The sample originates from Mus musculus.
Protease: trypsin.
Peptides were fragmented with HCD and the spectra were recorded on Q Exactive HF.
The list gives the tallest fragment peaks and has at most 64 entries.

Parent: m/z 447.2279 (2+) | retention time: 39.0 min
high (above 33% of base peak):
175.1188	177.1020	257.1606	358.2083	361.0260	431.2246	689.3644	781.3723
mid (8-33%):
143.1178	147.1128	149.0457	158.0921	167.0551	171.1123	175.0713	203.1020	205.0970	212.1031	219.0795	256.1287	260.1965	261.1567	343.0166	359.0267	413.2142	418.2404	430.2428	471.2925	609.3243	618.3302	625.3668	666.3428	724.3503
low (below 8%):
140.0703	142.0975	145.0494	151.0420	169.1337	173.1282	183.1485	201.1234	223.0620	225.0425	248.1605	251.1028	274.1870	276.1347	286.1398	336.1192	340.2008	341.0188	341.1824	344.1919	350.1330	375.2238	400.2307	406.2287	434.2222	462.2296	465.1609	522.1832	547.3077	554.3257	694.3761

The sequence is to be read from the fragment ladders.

Charge 2+ and m/z 447.2279 put the neutral mass of the precursor at 892.441 Da.

With water plus a proton (19.018) as the starting point, the y ladder from the C-terminus reads:
y1 147.1128: +128.0950 = K
y2 261.1567: +114.0439 = N
y3 358.2083: +97.0516 = P
y4 471.2925: +113.0842 = L/I
y5 618.3302: +147.0377 = M(+15.99)
y6 689.3644: +71.0342 = A
From the final y ion to the full peptide (MH+): 204.08 = a gap that fits F + G (order open)

Starting from a proton (1.007), the b series reads from the N-terminus:
b2 205.0970: +204.0897 = a gap that fits F + G (order open)
b3 276.1347: +71.0377 = A

Result: <gap 204.0897>AM(+15.99)LPNK, incomplete where a mass is shown. L is written for L/I.

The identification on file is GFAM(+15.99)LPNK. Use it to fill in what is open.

Gap 204.0897 -> GF (204.090)
Whole peptide: calculated 892.448 Da, measured 892.441.

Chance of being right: 90%
Peak annotations:
147.1128 y_1
177.1020 a_2
205.0970 b_2
261.1567 y_2
276.1347 b_3
340.2008 y_3-18
341.1824 y_3-17
358.2083 y_3
471.2925 y_4
554.3257 y_5-64
618.3302 y_5
625.3668 y_6-64
689.3644 y_6